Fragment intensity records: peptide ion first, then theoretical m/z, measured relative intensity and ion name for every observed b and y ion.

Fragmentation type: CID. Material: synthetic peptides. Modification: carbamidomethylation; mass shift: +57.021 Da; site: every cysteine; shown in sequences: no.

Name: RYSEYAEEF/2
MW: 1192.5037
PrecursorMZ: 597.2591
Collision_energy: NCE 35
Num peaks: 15
295.129 18 y2
320.172 2 b2
385.677 4 b6^2
407.204 4 b3
424.171 9 y3
450.198 22 b7^2
495.209 10 y4
514.720 100 b8^2
536.246 11 b4
658.272 6 y5
699.310 25 b5
770.347 42 b6
787.314 2 y6
899.389 82 b7
1028.432 84 b8

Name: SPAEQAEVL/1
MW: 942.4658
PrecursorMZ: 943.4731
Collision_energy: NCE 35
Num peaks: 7
385.172 2 b4
513.230 6 b5
559.309 1 y5
584.267 7 b6
688.351 1 y6
713.310 29 b7
812.378 100 b8

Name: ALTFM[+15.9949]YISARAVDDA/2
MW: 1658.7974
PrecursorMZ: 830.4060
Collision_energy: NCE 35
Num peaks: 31
286.176 4 b3
320.109 9 y3
419.177 4 y4
490.214 8 y5
540.770 3 y10^2
580.280 7 b5
585.802 16 b10^2
614.287 10 y11^2
621.321 59 b11^2
646.315 54 y6
670.855 48 b12^2
687.822 16 y12^2
717.353 32 y7
728.369 48 b13^2
738.345 27 y13^2
743.343 19 b6
785.882 74 b14^2
794.887 17 y14^2
804.385 100 y8
856.427 37 b7
917.469 24 y9
943.459 12 b8
1014.496 20 b9
1080.532 29 y10
1170.598 34 b10
1227.567 16 y11
1241.635 20 b11
1340.703 45 b12
1374.636 7 y12
1455.730 2 b13
1475.683 4 y13

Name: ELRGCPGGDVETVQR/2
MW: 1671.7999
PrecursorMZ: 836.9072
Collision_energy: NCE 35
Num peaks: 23
399.235 5 b3
402.246 2 y3
456.257 2 b4
503.294 20 y4
529.267 3 y10^2
616.287 6 b5
632.336 3 y5
715.844 5 y13^2
731.405 72 y6
770.361 2 b7
772.386 100 y14^2
846.432 3 y7
903.453 3 y8
942.410 61 b9
960.474 3 y9
1041.478 6 b10
1057.527 30 y10
1170.521 16 b11
1217.558 3 y11
1271.568 3 b12
1274.579 14 y12
1370.637 5 b13
1498.695 8 b14

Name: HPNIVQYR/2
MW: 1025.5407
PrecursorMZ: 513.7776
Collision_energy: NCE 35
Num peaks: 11
175.119 1 y1
235.119 39 b2
338.182 2 y2
445.248 100 y7^2
462.246 1 b4
466.241 5 y3
565.309 11 y4
678.393 20 y5
792.436 53 y6
852.436 1 b7
889.489 29 y7

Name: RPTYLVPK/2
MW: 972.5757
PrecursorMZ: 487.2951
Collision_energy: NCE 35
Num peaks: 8
147.113 2 y1
244.166 40 y2
343.234 2 y3
365.716 1 b6^2
414.242 1 b7^2
631.356 6 b5
730.425 100 b6
817.482 4 y7

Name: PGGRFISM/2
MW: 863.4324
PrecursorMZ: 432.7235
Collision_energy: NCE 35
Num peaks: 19
150.058 33 y1
155.081 5 b2
184.606 2 b4^2
212.103 2 b3
237.090 60 y2
258.140 7 b5^2
314.682 45 b6^2
327.176 8 y5^2
350.174 2 y3
358.198 68 b7^2
368.204 10 b4
384.197 3 y7^2
497.243 1 y4
515.273 11 b5
628.357 100 b6
653.344 20 y5
710.365 21 y6
715.389 34 b7
767.387 65 y7

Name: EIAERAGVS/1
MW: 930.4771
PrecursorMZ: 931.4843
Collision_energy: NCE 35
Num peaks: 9
314.171 2 b3
489.278 30 y5
599.315 27 b5
618.321 2 y6
670.352 8 b6
689.358 5 y7
727.373 11 b7
802.442 61 y8
826.442 100 b8

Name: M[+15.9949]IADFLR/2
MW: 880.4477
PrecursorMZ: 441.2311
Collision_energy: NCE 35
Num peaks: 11
175.119 5 y1
261.127 21 b2
288.203 6 y2
332.164 14 b3
435.271 9 y3
447.191 1 b4
550.298 25 y4
594.259 2 b5
621.336 100 y5
707.343 2 b6
734.420 4 y6

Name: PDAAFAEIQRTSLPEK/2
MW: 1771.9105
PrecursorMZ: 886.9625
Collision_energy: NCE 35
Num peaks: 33
276.155 1 y2
284.124 3 b3
355.161 8 b4
373.208 41 y3
486.292 6 y4
502.230 3 b5
550.280 3 b10^2
573.267 6 b6
600.833 1 y10^2
636.351 3 y11^2
644.320 2 b12^2
674.372 9 y6
700.862 2 b13^2
702.309 10 b7
709.886 9 y12^2
745.404 7 y13^2
749.388 2 b14^2
780.923 100 y14^2
813.910 7 b15^2
815.393 5 b8
830.473 12 y7
838.436 6 y15^2
943.452 4 b9
958.532 13 y8
1071.616 13 y9
1099.553 8 b10
1200.601 17 b11
1271.695 15 y11
1287.633 9 b12
1400.717 99 b13
1418.764 6 y12
1489.801 1 y13
1626.812 2 b15